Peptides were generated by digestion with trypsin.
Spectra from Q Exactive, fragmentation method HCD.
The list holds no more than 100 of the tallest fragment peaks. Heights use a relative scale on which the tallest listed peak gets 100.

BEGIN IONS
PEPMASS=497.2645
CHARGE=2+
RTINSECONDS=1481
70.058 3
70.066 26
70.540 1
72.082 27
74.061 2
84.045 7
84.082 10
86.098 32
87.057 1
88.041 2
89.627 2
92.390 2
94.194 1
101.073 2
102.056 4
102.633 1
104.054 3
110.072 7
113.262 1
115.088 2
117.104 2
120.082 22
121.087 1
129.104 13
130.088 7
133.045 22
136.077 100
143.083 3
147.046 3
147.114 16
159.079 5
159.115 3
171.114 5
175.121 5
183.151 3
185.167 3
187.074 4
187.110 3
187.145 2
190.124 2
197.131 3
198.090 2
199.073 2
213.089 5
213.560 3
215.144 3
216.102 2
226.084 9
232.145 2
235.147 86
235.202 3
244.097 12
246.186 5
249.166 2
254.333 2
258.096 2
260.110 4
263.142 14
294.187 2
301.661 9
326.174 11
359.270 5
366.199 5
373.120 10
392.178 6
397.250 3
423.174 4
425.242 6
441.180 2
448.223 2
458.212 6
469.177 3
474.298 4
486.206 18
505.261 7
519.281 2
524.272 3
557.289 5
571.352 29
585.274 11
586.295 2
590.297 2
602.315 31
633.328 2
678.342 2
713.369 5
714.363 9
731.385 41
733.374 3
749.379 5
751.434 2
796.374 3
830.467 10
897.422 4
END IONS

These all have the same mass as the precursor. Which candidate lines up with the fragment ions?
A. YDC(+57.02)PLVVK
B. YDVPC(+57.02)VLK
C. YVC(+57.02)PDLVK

C
Matching the b and y ions to the spectrum gives 2 for A, 2 for B and 8 for C.

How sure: 0.99
Annotated peaks: 147.114 is y(1), 246.186 is y(2), 359.270 is y(3), 474.298 is y(4), 571.352 is y(5), 731.385 is y(6), 366.199 is y(6)²⁺, 263.142 is b(2), 423.174 is b(3), 129.104 is y(1)-H2O, 130.088 is y(1)-NH3, 713.369 is y(6)-H2O, 714.363 is y(6)-NH3, 235.147 is a(2), 213.089 is int PD, 258.096 is int C(+57.02)P, 260.110 is int VC(+57.02), 326.174 is int PDL, 373.120 is int C(+57.02)PD, 425.242 is int PDLV, 486.206 is int C(+57.02)PDL, 70.066 is immonium P, 72.082 is immonium V, 84.082 is immonium K-NH3, 86.098 is immonium L/I, 88.041 is immonium D, 133.045 is immonium C(cam), 136.077 is immonium Y